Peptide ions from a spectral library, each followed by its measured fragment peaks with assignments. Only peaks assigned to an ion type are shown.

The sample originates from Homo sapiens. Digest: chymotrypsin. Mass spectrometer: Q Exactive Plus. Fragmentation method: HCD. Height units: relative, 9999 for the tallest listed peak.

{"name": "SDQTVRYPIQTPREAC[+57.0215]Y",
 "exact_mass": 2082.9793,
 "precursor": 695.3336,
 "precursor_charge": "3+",
 "ions": [[101.071, 6336, "imm(Q)"], [102.055, 2044, "imm(E)"], [136.076, 9999, "imm(Y)"], [182.081, 6595, "y1"], [203.066, 2350, "b2"], [474.233, 2725, "b8^2+"], [687.338, 2661, "b6"], [795.339, 5286, "y6"], [826.904, 2591, "y13^2+"], [827.418, 2711, "b14-H2O^2+"], [850.397, 3497, "b7"], [877.435, 6418, "y14^2+"], [896.378, 4411, "y7"], [941.467, 2684, "y15^2+"], [951.946, 1944, "b16^2+"], [1024.445, 5768, "y8"], [1060.525, 2622, "b9"]]}
Probability correct: 0.99

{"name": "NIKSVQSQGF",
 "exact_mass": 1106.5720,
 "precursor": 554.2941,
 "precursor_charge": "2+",
 "ions": [[101.071, 2474, "imm(Q)"], [120.081, 7298, "imm(F)"], [159.113, 777, "int SV-CO"], [166.086, 8798, "y1"], [187.108, 671, "int SV"], [198.088, 700, "int QS-H2O"], [200.139, 9999, "a2"], [216.098, 2682, "int QS"], [223.107, 6300, "y2"], [228.134, 2452, "b2"], [242.187, 823, "int IK"], [315.167, 700, "int SVQ"], [333.157, 1069, "y3-H2O"], [421.172, 1091, "y4-NH3"], [425.249, 879, "b4-H2O"], [443.259, 1730, "b4"], [524.321, 1173, "b5-H2O"], [653.361, 1063, "b6-NH3"], [670.386, 1869, "b6"], [757.421, 755, "b7"], [863.430, 731, "y8-NH3"], [880.452, 2526, "y8"], [885.477, 727, "b8"]]}
Probability correct: 0.99

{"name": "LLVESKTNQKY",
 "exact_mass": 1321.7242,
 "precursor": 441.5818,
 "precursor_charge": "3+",
 "ions": [[101.071, 408, "imm(Q)"], [102.055, 713, "imm(E)"], [136.075, 2851, "imm(Y)"], [182.081, 1838, "y1"], [185.165, 2834, "int LV-CO"], [199.180, 9999, "a2"], [201.123, 3864, "int VE-CO"], [213.159, 1147, "int LV"], [216.134, 801, "int SK"], [227.175, 3232, "b2"], [229.118, 2539, "int VE"], [310.176, 1334, "y2"], [434.729, 2033, "y7^2+"], [490.245, 2261, "y8-H2O^2+"], [499.250, 1539, "y8^2+"], [540.274, 524, "y9-NH3^2+"], [548.784, 4704, "y9^2+"], [552.274, 419, "y4"], [605.324, 1150, "y10^2+"], [653.324, 1135, "y5"], [851.423, 415, "y7-NH3"], [868.451, 2988, "y7"], [979.476, 488, "y8-H2O"], [997.495, 1539, "y8"]]}
Probability correct: 0.99